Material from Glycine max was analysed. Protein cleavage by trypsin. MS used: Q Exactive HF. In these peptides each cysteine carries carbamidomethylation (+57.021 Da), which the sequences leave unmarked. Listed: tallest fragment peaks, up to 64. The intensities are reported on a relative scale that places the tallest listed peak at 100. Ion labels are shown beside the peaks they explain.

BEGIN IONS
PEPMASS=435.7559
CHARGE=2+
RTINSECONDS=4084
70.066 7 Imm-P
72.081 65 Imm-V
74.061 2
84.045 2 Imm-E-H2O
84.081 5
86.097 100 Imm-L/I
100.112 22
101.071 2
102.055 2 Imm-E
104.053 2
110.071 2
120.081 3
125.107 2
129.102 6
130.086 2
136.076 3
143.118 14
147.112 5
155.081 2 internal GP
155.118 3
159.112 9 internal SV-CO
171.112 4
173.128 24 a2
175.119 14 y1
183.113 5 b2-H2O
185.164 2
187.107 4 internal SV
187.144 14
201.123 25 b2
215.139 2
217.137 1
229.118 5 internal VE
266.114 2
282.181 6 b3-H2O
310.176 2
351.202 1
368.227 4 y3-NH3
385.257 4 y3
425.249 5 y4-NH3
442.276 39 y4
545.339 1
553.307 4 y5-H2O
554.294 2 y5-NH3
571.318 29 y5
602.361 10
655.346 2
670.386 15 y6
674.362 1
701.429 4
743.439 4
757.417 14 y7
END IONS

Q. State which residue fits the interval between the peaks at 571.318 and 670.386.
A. The gap amounts to 99.068; the matching residue is valine (V) at residue mass 99.068.

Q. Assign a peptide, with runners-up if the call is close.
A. {"LSVEGPLR": "99%"}